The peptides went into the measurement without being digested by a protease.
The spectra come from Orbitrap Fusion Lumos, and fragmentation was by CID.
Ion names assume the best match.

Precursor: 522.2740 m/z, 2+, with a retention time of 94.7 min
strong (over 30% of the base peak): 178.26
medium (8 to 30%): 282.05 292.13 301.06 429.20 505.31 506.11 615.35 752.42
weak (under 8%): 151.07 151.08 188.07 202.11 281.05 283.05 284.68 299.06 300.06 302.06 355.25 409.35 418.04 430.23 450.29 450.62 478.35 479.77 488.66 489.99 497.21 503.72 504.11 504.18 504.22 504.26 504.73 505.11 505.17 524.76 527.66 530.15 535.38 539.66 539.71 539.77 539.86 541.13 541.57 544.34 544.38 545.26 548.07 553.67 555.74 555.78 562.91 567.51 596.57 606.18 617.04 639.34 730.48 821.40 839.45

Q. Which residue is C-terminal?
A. W, that is, tryptophan.

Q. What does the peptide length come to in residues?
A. It contains 9 residues.

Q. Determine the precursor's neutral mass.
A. Multiplying (m/z − 1.00728) by 2 gives a neutral mass of 1042.533 Da.

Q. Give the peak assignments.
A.
292.13 y2
615.35 y5
429.20 b4
639.34 b6
752.42 b7
839.45 b8

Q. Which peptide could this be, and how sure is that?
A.
#1 DALEPLLSW: very strong

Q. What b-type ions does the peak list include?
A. b4, b6, b7 and b8.

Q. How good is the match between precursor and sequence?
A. The theoretical value, m/z 522.2740, yields a relative error of -0.1 ppm.

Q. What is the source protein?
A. Microtubule-actin cross-linking factor 1, isoforms 6/7 (MACF1, O94854), residues 1478 to 1486.

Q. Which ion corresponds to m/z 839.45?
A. m/z: 839.45 | Ion: b8 | Description: the first 8 residues (DALEPLLS), charge 1+